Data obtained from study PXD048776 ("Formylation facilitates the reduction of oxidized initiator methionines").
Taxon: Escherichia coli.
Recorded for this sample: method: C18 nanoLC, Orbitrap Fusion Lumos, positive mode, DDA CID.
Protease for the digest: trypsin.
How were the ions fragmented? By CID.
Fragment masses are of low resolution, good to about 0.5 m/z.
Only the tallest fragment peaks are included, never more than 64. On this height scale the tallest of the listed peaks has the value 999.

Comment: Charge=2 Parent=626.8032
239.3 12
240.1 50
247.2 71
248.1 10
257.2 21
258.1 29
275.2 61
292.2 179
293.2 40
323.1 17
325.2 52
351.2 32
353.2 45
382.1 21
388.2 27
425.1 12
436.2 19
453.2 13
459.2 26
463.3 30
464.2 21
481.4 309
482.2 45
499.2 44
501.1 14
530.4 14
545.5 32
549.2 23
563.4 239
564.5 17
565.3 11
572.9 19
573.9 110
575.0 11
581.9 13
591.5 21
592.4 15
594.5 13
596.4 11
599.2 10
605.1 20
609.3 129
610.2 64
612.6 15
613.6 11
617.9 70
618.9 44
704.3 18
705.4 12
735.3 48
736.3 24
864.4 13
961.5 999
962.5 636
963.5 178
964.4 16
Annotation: 258.1 -> y2-H2O, 275.2 -> b2-NH3, 292.2 -> b2, 481.4 -> y8^2, 545.5 -> y9^2, 549.2 -> y4, 617.9 -> parent-H2O^2, 735.3 -> y6, 736.3 -> y6+i, 961.5 -> y8, 962.5 -> y8+i
Peptide matches:
1) YKPEGELC[Carbamidomethyl]TR (prob. 0.99)
Modifications: carbamidomethylation on C8
Elemental formula: C53H85N15O18S
Calculated monoisotopic mass: 1251.5918 Da
Precursor error: +0.1 ppm
Matched intensity: 59%
Bonds covered: 4 of 9
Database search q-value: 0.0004
Protein: Ribosomal large subunit pseudouridine synthase B (rluB, Q8X4Q8)
Protein's organism: Escherichia coli
Precursor neutral mass: 1251.592 Da
Termini: one end was not made by the enzyme